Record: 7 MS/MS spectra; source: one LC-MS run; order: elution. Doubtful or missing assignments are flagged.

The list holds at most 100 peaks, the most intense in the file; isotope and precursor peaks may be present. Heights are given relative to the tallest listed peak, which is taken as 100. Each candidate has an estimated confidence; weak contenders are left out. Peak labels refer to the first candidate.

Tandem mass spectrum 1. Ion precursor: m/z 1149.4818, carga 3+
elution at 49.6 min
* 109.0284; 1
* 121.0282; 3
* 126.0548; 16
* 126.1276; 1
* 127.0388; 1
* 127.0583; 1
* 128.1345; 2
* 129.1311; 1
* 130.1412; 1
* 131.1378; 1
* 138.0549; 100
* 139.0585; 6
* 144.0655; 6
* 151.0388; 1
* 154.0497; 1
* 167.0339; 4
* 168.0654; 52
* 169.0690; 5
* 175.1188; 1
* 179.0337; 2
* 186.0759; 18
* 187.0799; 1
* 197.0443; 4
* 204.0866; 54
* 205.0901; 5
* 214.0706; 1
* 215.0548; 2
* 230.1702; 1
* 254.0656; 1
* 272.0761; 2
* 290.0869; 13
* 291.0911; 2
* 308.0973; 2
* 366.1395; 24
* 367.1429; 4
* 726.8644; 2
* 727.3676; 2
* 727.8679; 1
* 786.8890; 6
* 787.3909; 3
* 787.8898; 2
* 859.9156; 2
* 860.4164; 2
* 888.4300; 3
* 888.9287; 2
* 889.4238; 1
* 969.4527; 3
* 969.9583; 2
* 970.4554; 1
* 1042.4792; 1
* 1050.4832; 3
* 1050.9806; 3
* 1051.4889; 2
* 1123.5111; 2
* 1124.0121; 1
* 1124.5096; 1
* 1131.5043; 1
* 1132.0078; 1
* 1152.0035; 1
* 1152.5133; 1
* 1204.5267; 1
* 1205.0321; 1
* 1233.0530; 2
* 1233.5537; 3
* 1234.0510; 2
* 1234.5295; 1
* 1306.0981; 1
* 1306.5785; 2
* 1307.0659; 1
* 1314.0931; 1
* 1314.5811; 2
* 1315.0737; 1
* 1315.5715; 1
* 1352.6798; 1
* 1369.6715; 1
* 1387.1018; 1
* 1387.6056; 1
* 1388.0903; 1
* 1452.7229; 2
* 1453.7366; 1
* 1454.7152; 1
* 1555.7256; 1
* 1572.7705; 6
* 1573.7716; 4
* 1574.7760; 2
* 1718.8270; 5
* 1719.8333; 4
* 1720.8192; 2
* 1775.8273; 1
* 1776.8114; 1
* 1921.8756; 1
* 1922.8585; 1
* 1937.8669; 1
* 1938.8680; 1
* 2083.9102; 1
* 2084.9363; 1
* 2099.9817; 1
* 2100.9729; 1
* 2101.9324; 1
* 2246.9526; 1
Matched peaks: -
Assignment: not identified
Neutral mass: 3445.424 Da

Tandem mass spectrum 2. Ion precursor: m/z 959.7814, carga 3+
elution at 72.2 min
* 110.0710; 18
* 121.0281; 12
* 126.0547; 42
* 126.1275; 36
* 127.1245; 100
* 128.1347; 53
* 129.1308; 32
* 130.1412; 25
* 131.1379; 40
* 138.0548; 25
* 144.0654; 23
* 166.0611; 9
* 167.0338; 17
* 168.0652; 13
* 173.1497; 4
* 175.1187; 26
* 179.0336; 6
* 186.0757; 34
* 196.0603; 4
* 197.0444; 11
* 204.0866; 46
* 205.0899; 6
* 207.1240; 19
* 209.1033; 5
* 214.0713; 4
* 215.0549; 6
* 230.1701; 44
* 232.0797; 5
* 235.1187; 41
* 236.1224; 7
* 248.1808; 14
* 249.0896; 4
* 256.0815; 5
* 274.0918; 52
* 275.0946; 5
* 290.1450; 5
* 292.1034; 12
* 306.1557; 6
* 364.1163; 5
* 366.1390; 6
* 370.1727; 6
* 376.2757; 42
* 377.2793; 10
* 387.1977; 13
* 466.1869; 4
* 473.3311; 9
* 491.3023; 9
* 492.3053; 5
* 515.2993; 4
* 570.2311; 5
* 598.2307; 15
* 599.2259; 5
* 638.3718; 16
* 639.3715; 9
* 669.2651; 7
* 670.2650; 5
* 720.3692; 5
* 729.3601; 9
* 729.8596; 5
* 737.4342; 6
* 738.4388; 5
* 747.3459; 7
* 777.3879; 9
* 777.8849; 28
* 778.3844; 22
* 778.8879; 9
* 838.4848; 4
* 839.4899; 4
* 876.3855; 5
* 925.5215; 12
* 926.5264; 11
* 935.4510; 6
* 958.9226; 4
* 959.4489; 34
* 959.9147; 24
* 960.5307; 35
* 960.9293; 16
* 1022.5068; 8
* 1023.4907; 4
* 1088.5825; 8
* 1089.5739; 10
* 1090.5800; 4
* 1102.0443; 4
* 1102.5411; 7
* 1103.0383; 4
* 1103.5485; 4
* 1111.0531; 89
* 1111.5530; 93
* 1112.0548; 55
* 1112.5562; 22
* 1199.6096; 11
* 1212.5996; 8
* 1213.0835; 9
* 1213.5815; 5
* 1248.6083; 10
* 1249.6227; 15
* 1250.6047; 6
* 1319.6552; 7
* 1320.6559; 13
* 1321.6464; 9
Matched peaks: 127.1245 (reporter ion), 1111.5530 (Y0(2+)+i), 1111.0531 (Y0(2+)), 1112.0548 (Y0(2+)+2i), 128.1347 (reporter ion), 274.0918 (ox NeuAc-H2O), 204.0866 (ox HexNAc), 230.1701 (tag ion), 131.1379 (reporter ion), 126.1275 (reporter ion), 186.0757 (ox HexNAc-H2O), 129.1308 (reporter ion), 175.1187 (y1), 130.1412 (reporter ion), 138.0548 (ox HexNAc fragment), 144.0654 (ox HexNAc fragment), 1112.5562 (Y0(2+)+3i), 387.1977 (y3), 168.0652 (ox HexNAc-2H2O), 292.1034 (ox NeuAc), 1199.6096 (y10), 1022.5068 (b9), 1212.5996 (Y1(2+)), 747.3459 (y6), 1102.5411 (y9), 935.4510 (b8), 366.1390 (ox HexHexNAc), 370.1727 (y3-NH3), 205.0899 (ox HexNAc+i), 876.3855 (y7), 290.1450 (y2), 275.0946 (ox NeuAc-H2O+i), 720.3692 (b6), 1103.5485 (y9+i)
Assignment: (+229.16)-SGGSTTSQSPLLETC(+57.02)VPDR + O-linked sugar of composition HexNAc1Hex1NeuAc1 (+656.228 Da) (site open)
Confidence: 90%
Neutral mass: 2876.322 Da

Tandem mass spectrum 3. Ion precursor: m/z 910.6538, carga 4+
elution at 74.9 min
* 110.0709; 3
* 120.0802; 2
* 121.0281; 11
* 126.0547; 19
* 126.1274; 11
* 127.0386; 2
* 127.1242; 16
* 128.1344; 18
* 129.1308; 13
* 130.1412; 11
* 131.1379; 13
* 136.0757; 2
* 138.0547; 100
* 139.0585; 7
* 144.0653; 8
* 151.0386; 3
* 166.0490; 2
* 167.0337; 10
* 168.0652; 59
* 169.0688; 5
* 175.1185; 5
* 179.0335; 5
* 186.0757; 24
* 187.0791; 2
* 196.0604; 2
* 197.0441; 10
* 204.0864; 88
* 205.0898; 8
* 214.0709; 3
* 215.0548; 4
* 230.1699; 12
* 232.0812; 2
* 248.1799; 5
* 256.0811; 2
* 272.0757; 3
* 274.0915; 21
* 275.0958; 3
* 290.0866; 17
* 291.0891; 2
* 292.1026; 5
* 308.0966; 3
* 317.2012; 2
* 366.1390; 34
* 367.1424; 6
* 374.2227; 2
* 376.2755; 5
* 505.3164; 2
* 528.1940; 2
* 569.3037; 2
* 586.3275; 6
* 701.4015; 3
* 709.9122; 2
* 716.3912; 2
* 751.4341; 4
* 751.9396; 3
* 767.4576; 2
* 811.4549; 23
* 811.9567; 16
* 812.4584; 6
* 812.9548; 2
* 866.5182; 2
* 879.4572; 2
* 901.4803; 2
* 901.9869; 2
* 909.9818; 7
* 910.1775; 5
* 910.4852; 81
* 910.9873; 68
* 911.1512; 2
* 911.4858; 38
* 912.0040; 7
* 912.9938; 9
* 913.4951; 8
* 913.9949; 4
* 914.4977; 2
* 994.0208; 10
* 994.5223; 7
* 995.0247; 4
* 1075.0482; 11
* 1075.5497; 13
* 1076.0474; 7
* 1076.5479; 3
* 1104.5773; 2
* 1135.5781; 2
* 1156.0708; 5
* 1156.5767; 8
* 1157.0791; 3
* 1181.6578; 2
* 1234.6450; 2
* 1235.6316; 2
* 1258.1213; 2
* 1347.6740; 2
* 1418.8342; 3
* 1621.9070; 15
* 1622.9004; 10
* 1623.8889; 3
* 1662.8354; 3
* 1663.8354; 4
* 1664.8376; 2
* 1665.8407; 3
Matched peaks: 138.0547 (ox HexNAc fragment), 204.0864 (ox HexNAc), 168.0652 (ox HexNAc-2H2O), 366.1390 (ox HexHexNAc), 186.0757 (ox HexNAc-H2O), 811.4549 (Y1(2+)), 274.0915 (ox NeuAc-H2O), 128.1344 (reporter ion), 290.0866 (ox NeuGc-H2O), 811.9567 (Y1(2+)+i), 127.1242 (reporter ion), 1621.9070 (Y1), 129.1308 (reporter ion), 1075.5497 (Y4(2+)+i), 131.1379 (reporter ion), 230.1699 (tag ion), 126.1274 (reporter ion), 1075.0482 (Y4(2+)), 130.1412 (reporter ion), 1622.9004 (Y1+i), 994.0208 (Y3(2+)), 912.9938 (Y2(2+)), 205.0898 (ox HexNAc+i), 1156.5767 (Y5(2+)+i), 913.4951 (Y2(2+)+i), 144.0653 (ox HexNAc fragment), 1076.0474 (Y4(2+)+2i), 994.5223 (Y3(2+)+i), 139.0585 (ox HexNAc fragment+i), 812.4584 (Y1(2+)+2i), 367.1424 (ox HexHexNAc+i), 292.1026 (ox NeuAc), 376.2755 (y1), 1156.0708 (Y5(2+)), 169.0688 (ox HexNAc-2H2O+i), 913.9949 (Y2(2+)+2i), 995.0247 (Y3(2+)+2i), 308.0966 (ox NeuGc), 1157.0791 (Y5(2+)+2i), 1076.5479 (Y4(2+)+3i), 1418.8342 (Y0), 275.0958 (ox NeuAc-H2O+i), 505.3164 (y2), 187.0791 (ox HexNAc-H2O+i), 812.9548 (Y1(2+)+3i), 709.9122 (Y0(2+)), 291.0891 (ox NeuGc-H2O+i), 914.4977 (Y2(2+)+3i), 528.1940 (ox Hex2HexNAc)
Assignment: (+229.16)-N(+2220.77)DTQILEK(+229.16)
Confidence: 90%
Mods: a TMT 6/10/11-plex tag on the N-terminus, an N-glycan of composition HexNAc4Hex5NeuAc1NeuGc1 on N1 and a TMT 6/10/11-plex tag on K8 | Theoretical neutral mass: 3638.5856 Da | Explained intensity: 65% | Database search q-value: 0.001 | Neutral mass: 3638.586 Da | Stretches of unproven order: N1-L6

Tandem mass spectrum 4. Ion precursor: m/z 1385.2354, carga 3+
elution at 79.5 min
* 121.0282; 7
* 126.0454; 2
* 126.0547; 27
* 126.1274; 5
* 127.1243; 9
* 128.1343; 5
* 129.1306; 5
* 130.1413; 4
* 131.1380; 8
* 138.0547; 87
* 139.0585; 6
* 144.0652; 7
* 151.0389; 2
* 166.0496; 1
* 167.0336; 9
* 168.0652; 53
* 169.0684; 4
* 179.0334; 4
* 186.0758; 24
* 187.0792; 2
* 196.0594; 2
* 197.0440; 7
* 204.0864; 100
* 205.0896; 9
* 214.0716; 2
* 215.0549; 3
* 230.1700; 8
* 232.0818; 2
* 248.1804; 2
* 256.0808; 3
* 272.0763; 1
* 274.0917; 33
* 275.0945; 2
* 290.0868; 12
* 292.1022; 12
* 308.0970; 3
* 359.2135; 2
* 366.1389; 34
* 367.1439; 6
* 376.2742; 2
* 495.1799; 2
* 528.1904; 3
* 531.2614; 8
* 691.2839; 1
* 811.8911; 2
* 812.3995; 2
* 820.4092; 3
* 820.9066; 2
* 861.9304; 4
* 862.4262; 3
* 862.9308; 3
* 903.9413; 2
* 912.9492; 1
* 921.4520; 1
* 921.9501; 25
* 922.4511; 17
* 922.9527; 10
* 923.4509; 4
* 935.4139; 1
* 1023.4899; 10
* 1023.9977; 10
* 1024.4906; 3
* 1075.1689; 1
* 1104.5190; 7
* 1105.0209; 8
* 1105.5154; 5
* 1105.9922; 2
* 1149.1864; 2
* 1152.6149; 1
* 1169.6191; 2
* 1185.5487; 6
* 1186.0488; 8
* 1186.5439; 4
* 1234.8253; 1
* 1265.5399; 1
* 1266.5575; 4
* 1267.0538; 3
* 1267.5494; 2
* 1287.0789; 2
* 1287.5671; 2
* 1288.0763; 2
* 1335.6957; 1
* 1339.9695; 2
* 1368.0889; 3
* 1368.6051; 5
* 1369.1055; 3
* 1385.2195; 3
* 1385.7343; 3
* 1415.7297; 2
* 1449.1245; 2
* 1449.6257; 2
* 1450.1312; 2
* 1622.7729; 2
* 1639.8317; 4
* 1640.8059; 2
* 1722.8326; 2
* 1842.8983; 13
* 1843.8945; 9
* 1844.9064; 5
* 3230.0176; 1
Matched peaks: 204.0864 (ox HexNAc), 138.0547 (ox HexNAc fragment), 168.0652 (ox HexNAc-2H2O), 366.1389 (ox HexHexNAc), 274.0917 (ox NeuAc-H2O), 921.9501 (Y1(2+)), 186.0758 (ox HexNAc-H2O), 922.4511 (Y1(2+)+i), 1842.8983 (Y1), 290.0868 (ox NeuGc-H2O), 292.1022 (ox NeuAc), 922.9527 (Y1(2+)+2i), 1023.4899 (Y2(2+)), 1023.9977 (Y2(2+)+i), 127.1243 (reporter ion), 1843.8945 (Y1+i), 205.0896 (ox HexNAc+i), 531.2614 (b3), 131.1380 (reporter ion), 1186.0488 (Y4(2+)+i), 1105.0209 (Y3(2+)+i), 230.1700 (tag ion), 144.0652 (ox HexNAc fragment), 1104.5190 (Y3(2+)), 367.1439 (ox HexHexNAc+i), 1185.5487 (Y4(2+)), 139.0585 (ox HexNAc fragment+i), 1844.9064 (Y1+2i), 129.1306 (reporter ion), 126.1274 (reporter ion), 128.1343 (reporter ion), 1105.5154 (Y3(2+)+2i), 1186.5439 (Y4(2+)+2i), 923.4509 (Y1(2+)+3i), 130.1413 (reporter ion), 169.0684 (ox HexNAc-2H2O+i), 1024.4906 (Y2(2+)+2i), 820.4092 (Y0(2+)), 308.0970 (ox NeuGc), 528.1904 (ox Hex2HexNAc), 275.0945 (ox NeuAc-H2O+i), 820.9066 (Y0(2+)+i), 359.2135 (b1), 376.2742 (y1), 187.0792 (ox HexNAc-H2O+i), 935.4139 (b6)
Assignment: (+229.16)-EGDC(+57.02)PFQSN(+2511.86)K(+229.16) as its M+2 isotope
Confidence: 90%
Mods: a TMT 6/10/11-plex tag on the N-terminus, carbamidomethylation on C4, an N-glycan of composition HexNAc4Hex5NeuAc2NeuGc1 on N9 and a TMT 6/10/11-plex tag on K10 | Theoretical neutral mass: 4150.6705 Da | Explained intensity: 79% | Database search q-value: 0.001 | Neutral mass: 4152.684 Da (M+2 peak) | Stretches of unproven order: G2-D3, C4-F6, Q7-N9

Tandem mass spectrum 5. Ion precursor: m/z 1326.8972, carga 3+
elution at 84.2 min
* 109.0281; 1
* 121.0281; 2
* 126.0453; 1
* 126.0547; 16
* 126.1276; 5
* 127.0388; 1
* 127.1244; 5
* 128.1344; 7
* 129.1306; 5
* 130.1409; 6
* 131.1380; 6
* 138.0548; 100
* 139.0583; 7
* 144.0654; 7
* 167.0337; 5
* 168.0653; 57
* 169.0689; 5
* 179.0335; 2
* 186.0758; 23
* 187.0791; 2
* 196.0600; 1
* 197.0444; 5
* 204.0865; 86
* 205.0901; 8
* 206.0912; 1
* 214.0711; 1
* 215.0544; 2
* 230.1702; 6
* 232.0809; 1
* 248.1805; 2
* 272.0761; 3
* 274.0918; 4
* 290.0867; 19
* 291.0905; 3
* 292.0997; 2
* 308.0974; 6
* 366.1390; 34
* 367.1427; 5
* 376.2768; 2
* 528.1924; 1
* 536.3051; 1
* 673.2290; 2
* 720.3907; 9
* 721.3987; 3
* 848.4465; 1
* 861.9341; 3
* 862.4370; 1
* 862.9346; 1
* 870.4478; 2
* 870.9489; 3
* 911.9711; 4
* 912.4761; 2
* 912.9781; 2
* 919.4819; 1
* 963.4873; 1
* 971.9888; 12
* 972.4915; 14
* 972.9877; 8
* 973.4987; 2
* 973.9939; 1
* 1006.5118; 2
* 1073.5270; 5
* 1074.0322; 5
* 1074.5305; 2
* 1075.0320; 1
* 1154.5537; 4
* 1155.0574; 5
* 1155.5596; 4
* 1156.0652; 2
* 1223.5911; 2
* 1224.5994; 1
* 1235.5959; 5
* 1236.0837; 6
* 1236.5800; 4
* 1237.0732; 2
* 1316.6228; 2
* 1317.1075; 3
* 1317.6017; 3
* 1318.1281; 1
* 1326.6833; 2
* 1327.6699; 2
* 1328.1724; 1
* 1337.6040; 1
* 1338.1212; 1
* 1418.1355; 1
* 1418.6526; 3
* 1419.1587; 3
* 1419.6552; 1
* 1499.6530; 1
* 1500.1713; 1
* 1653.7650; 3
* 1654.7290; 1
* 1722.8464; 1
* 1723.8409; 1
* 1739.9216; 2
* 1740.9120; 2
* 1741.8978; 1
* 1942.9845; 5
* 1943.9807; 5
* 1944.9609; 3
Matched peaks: 138.0548 (ox HexNAc fragment), 204.0865 (ox HexNAc), 168.0653 (ox HexNAc-2H2O), 366.1390 (ox HexHexNAc), 186.0758 (ox HexNAc-H2O), 972.4915 (Y1(2+)+i), 971.9888 (Y1(2+)), 720.3907 (y4), 972.9877 (Y1(2+)+2i), 205.0901 (ox HexNAc+i), 144.0654 (ox HexNAc fragment), 128.1344 (reporter ion), 139.0583 (ox HexNAc fragment+i), 130.1409 (reporter ion), 230.1702 (tag ion), 131.1380 (reporter ion), 1155.0574 (Y3(2+)+i), 1074.0322 (Y2(2+)+i), 126.1276 (reporter ion), 1943.9807 (Y1+i), 1942.9845 (Y1), 367.1427 (ox HexHexNAc+i), 169.0689 (ox HexNAc-2H2O+i), 129.1306 (reporter ion), 127.1244 (reporter ion), 1235.5959 (Y4(2+)), 1073.5270 (Y2(2+)), 1154.5537 (Y3(2+)), 1155.5596 (Y3(2+)+2i), 721.3987 (y4+i), 870.9489 (Y0(2+)+i), 376.2768 (y1), 1316.6228 (Y5(2+)), 187.0791 (ox HexNAc-H2O+i), 1156.0652 (Y3(2+)+3i), 1074.5305 (Y2(2+)+2i), 870.4478 (Y0(2+)), 1006.5118 (y7), 919.4819 (y6), 848.4465 (y5), 528.1924 (ox Hex2HexNAc), 206.0912 (ox HexNAc+2i), 1075.0320 (Y2(2+)+3i)
Assignment: (+229.16)-FGNWSAQPSC(+57.02)K(+229.16) plus an N-glycan near 2239 Da; its composition is open
Confidence: 90%
Neutral mass: 3977.670 Da

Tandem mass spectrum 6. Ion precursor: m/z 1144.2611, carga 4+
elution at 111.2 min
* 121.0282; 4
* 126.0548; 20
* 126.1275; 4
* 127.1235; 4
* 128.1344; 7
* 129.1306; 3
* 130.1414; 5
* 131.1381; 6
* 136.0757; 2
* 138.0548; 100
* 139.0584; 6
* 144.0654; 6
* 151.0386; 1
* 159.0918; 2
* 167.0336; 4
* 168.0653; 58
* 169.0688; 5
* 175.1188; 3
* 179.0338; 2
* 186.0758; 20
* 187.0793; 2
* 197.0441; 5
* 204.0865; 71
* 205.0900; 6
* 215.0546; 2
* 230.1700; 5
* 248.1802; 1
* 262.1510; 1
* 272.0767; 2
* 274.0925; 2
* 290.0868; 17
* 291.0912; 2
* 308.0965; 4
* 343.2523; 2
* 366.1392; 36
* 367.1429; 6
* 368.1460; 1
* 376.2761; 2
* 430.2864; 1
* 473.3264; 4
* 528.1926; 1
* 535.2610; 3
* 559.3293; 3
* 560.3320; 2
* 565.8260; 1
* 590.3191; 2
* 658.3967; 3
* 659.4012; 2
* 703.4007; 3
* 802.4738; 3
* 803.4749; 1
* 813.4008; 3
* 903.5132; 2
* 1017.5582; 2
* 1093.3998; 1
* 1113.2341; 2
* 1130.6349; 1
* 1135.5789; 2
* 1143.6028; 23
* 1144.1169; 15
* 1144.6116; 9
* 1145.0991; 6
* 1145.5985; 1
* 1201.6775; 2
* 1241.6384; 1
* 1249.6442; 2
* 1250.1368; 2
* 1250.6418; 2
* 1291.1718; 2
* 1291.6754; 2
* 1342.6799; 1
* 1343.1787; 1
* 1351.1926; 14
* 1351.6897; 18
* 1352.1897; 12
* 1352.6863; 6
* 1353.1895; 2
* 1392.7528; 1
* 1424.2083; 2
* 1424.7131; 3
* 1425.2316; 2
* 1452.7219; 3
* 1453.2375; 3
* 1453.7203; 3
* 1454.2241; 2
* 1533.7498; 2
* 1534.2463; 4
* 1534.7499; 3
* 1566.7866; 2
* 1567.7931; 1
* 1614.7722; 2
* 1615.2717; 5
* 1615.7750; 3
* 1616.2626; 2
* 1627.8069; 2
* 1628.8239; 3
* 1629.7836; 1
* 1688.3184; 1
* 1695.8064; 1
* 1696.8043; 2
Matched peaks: 138.0548 (ox HexNAc fragment), 204.0865 (ox HexNAc), 168.0653 (ox HexNAc-2H2O), 366.1392 (ox HexHexNAc), 186.0758 (ox HexNAc-H2O), 1351.6897 (Y1(2+)+i), 290.0868 (ox NeuGc-H2O), 1351.1926 (Y1(2+)), 1352.1897 (Y1(2+)+2i), 128.1344 (reporter ion), 1352.6863 (Y1(2+)+3i), 205.0900 (ox HexNAc+i), 131.1381 (reporter ion), 144.0654 (ox HexNAc fragment), 139.0584 (ox HexNAc fragment+i), 367.1429 (ox HexHexNAc+i), 230.1700 (tag ion), 1615.2717 (Y4(2+)+i), 169.0688 (ox HexNAc-2H2O+i), 130.1414 (reporter ion), 308.0965 (ox NeuGc), 126.1275 (reporter ion), 1534.2463 (Y3(2+)+i), 127.1235 (reporter ion), 1424.7131 (Y1+Fuc(2+)+i), 129.1306 (reporter ion), 1534.7499 (Y3(2+)+2i), 703.4007 (b4), 802.4738 (b5), 1615.7750 (Y4(2+)+2i), 535.2610 (y4), 1452.7219 (Y2(2+)), 175.1188 (y1), 1249.6442 (Y0(2+)), 1250.1368 (Y0(2+)+i), 1566.7866 (b12), 343.2523 (b1), 136.0757 (imm Y), 1614.7722 (Y4(2+)), 1017.5582 (b7), 291.0912 (ox NeuGc-H2O+i), 903.5132 (b6), 159.0918 (imm W), 1201.6775 (b9), 1250.6418 (Y0(2+)+2i), 1424.2083 (Y1+Fuc(2+)), 187.0793 (ox HexNAc-H2O+i), 1533.7498 (Y3(2+)), 590.3191 (b3), 430.2864 (b2), 368.1460 (ox HexHexNAc+2i), 1130.6349 (b8), 1695.8064 (Y5(2+)), 1567.7931 (b12+i), 528.1926 (ox Hex2HexNAc), 803.4749 (b5+i), 262.1510 (y2)
Assignment: (+229.16)-LSC(+57.02)LVTNLASYDGLN(+2075.73)ISWSR
Confidence: 90%
Mods: a TMT 6/10/11-plex tag on the N-terminus, carbamidomethylation on C3 and an N-glycan of composition HexNAc4Hex5Fuc1NeuGc1 on N15 | Theoretical neutral mass: 4573.0137 Da | Explained intensity: 76% | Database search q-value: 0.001 | Neutral mass: 4573.015 Da | Stretches of unproven order: S10-D12, G13-I16, S17-W18

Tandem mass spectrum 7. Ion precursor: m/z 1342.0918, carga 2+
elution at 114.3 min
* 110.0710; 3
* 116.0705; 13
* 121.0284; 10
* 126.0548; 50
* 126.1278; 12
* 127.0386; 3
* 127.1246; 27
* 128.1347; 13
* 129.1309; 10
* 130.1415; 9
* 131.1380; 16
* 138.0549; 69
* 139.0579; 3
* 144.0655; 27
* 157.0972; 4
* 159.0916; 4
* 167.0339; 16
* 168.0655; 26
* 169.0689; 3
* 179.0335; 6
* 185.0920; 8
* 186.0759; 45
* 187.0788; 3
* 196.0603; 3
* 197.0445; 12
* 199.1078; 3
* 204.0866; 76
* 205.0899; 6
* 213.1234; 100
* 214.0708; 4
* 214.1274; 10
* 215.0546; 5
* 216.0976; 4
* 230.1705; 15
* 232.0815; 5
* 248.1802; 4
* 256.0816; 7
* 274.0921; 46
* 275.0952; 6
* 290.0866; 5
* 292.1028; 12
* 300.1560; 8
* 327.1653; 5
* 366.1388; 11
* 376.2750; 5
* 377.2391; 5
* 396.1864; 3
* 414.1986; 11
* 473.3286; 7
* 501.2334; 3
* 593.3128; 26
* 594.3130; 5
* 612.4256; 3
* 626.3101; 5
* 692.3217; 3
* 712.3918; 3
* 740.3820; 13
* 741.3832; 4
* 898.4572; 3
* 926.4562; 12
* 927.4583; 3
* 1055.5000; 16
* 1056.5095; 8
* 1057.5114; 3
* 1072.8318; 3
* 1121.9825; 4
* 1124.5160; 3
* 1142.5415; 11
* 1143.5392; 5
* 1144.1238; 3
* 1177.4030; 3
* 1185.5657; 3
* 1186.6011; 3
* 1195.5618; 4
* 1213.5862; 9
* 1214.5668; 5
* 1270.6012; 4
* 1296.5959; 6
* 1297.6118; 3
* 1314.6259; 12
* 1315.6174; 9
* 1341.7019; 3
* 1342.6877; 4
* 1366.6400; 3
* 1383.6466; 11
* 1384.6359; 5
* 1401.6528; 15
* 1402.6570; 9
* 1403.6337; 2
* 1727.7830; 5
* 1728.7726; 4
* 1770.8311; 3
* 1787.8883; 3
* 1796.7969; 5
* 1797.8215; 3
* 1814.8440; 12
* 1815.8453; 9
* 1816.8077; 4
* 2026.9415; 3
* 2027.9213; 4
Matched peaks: 213.1234 (y2), 204.0866 (ox HexNAc), 138.0549 (ox HexNAc fragment), 274.0921 (ox NeuAc-H2O), 186.0759 (ox HexNAc-H2O), 127.1246 (reporter ion), 144.0655 (ox HexNAc fragment), 593.3128 (b3), 168.0655 (ox HexNAc-2H2O), 131.1380 (reporter ion), 1055.5000 (b6), 230.1705 (tag ion), 1401.6528 (b10), 128.1347 (reporter ion), 116.0705 (y1), 740.3820 (b4), 1814.8440 (b14), 926.4562 (b5), 292.1028 (ox NeuAc), 126.1278 (reporter ion), 1314.6259 (b9), 366.1388 (ox HexHexNAc), 1383.6466 (b10-H2O), 1142.5415 (b7), 414.1986 (int. SPTQ), 129.1309 (reporter ion), 214.1274 (y2+i), 1402.6570 (b10+i), 130.1415 (reporter ion), 1815.8453 (b14+i), 1213.5862 (b8), 185.0920 (int. SP), 1056.5095 (b6+i), 300.1560 (y3), 205.0899 (ox HexNAc+i), 275.0952 (ox NeuAc-H2O+i), 626.3101 (y6), 327.1653 (int. PTQ), 594.3130 (b3+i), 1143.5392 (b7+i), 377.2391 (b1), 741.3832 (b4+i), 157.0972 (int. SP-CO), 159.0916 (imm W), 216.0976 (int. QS), 1195.5618 (b8-H2O), 1124.5160 (b7-H2O), 187.0788 (ox HexNAc-H2O+i), 927.4583 (b5+i), 199.1078 (int. PT), 1057.5114 (b6+2i), 2026.9415 (Y0), 169.0689 (ox HexNAc-2H2O+i), 712.3918 (a4), 139.0579 (ox HexNAc fragment+i)
Assignment: (+229.16)-FTDFWESATSPTQSPP plus O-linked sugar of composition HexNAc1Hex1NeuAc1 (+656.228 Da), site not determined
Confidence: 90%
Neutral mass: 2682.169 Da

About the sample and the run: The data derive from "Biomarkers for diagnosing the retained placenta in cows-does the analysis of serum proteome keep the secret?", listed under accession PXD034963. Sampled organism(s): Bos taurus. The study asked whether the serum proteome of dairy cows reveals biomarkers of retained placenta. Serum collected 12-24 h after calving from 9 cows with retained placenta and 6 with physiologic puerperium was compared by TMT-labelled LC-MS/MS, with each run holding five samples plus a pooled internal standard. Sample details: material: serum; time: 12-24 h after calving; mixed groups: retained placenta and physiologic puerperium samples plus pooled internal standard. The protein sample was treated with trypsin for digestion. Instrument of acquisition: Q Exactive.